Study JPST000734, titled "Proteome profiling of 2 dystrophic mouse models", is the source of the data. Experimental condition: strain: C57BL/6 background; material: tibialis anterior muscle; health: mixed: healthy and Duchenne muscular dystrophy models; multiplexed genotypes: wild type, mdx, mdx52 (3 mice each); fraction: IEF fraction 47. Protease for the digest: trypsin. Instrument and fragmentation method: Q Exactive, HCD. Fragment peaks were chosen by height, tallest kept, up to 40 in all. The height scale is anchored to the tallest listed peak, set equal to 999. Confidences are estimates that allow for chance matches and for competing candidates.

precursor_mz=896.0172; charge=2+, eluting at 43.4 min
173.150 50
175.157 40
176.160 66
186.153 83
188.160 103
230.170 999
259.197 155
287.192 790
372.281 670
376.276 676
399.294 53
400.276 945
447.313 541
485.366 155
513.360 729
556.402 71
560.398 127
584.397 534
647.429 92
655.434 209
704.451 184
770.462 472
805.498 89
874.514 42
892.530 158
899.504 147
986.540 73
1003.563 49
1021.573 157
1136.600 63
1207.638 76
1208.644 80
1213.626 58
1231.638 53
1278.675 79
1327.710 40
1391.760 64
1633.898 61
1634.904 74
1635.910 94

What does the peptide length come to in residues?
14 amino acid residues.

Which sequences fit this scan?
1. (tmt)-GILAADESTGSIAK(tmt), confident, 99%

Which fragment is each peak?
cleaved tag at 230.170 | a1 at 259.197 | b1 at 287.192 | a2 at 372.281 | y1 at 376.276 | b2 at 400.276 | y2 at 447.313 | a3 at 485.366 | b3 at 513.360 | a4 at 556.402 | y3 at 560.398 | b4 at 584.397 | y4 at 647.429 | b5 at 655.434 | y5 at 704.451 | b6 at 770.462 | y6 at 805.498 | y7-H2O at 874.514 | y7 at 892.530 | b7 at 899.504 | b8 at 986.540 | y8-H2O at 1003.563 | y8 at 1021.573 | y9 at 1136.600 | y10 at 1207.638 | y10 iso1 at 1208.644 | b11-H2O at 1213.626 | b11 at 1231.638 | y11 at 1278.675 | y12 at 1391.760

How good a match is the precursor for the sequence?
theoretical_mz=896.0168; error=+0.4 ppm.

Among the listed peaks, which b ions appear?
b1, b2, b3, b4, b5, b6, b7, b8 and b11.

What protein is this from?
Fructose-bisphosphate aldolase A (Aldoa, P05064), residues 29 to 42 (other genes whose proteins hold it: 1).

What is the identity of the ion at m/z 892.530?
m/z 892.530 is labelled y7, which refers to the last 7 residues (STGSIAK), charge 1+.